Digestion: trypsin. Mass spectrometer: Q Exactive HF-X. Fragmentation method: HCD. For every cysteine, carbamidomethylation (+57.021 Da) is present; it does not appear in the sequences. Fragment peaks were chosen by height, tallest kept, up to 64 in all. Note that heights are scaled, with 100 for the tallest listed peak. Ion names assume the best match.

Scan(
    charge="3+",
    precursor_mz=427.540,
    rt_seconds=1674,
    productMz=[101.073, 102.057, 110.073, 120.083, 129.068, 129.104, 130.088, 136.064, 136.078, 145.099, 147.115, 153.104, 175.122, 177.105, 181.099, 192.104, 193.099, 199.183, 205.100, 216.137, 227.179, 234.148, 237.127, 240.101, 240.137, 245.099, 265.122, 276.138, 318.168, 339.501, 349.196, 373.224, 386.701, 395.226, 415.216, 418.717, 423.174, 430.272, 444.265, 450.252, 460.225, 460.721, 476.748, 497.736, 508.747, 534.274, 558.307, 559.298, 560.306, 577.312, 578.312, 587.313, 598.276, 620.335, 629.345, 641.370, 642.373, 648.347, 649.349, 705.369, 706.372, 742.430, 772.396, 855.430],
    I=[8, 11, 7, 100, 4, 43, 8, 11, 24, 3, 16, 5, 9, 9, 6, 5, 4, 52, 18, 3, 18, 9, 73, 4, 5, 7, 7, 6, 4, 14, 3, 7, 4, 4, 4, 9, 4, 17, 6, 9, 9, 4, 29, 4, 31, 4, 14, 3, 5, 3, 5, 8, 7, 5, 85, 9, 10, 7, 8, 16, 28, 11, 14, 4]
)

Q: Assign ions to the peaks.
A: 101.073 (immonium Q), 110.073 (immonium H), 120.083 (immonium F), 136.078 (immonium Y), 175.122 (y1), 237.127 (a2), 265.122 (b2), 339.501 (y9³⁺), 386.701 (y7²⁺), 450.252 (y4), 460.225 (y8²⁺), 476.748 (y9-CH4SO²⁺), 508.747 (y9²⁺), 587.313 (y5), 772.396 (y7), 855.430 (y8-CH4SO)

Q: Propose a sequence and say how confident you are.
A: TYPM(+15.99)GQHGFAR
P(correct): 0.99
Further peaks fit a co-eluting peptide: FGAM(+15.99)PVSK [z=2] - 147.115 (y1), 205.100 (b2), 234.148 (y2), 276.138 (b3), 423.174 (b4), 430.272 (y4), 577.312 (y5), 648.347 (y6), 705.369 (y7)